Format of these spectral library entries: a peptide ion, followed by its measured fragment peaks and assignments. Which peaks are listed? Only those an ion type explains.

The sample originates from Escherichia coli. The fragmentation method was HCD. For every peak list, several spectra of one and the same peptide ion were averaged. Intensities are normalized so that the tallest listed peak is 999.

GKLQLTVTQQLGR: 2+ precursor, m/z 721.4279
  143.119: 142 int(LG-CO)
  157.110: 40 y1-H2O
  169.098: 59 b2-NH3
  171.114: 46 int(LG)
  175.120: 138 y1
  186.125: 552 b2
  232.143: 123 y2
  281.199: 354 b3-H2O
  282.183: 40 b3-NH3
  299.210: 283 b3
  345.227: 68 y3
  355.237: 69 int(LQL)
  392.233: 44 y7-H2O++
  409.259: 43 b4-H2O
  410.243: 152 b4-NH3
  427.270: 113 b4
  430.235: 55 int(TVTQ)
  473.286: 75 y4
  512.360: 65 a5
  523.330: 82 b5-NH3
  540.355: 128 b5
  563.327: 63 y10-H2O++
  601.346: 108 y5
  641.404: 45 b6
  692.922: 48 y12++
  702.395: 440 y6
  712.924: 140 prec-NH3++
  740.473: 47 b7
  801.464: 358 y7
  902.511: 999 y8
  1015.596: 761 y9
  1125.647: 46 y10-H2O
  1126.632: 110 y10-NH3
  1143.656: 564 y10
  1256.743: 309 y11
ID confidence: very high, 99%

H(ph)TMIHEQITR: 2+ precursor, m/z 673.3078
  110.072: 999 Imm-H
  112.087: 54 Imm-R-NH3
  175.119: 100 y1
  383.203: 20 y6-H2O++
  483.238: 50 int(TMIH)
  499.297: 23 y4-H2O
  517.309: 44 y4
  555.789: 64 y9-H2O++
  564.795: 29 y9++
  624.319: 423 prec-H3PO4++
  628.341: 96 y5-H2O
  646.352: 36 y5
  765.400: 78 y6-H2O
  783.410: 98 y6
  878.483: 57 y7-H2O
  896.494: 46 y7
  1009.523: 119 y8-H2O
  1027.535: 100 y8
  1110.572: 89 y9-H2O
  1128.581: 43 y9
ID confidence: very high, 99%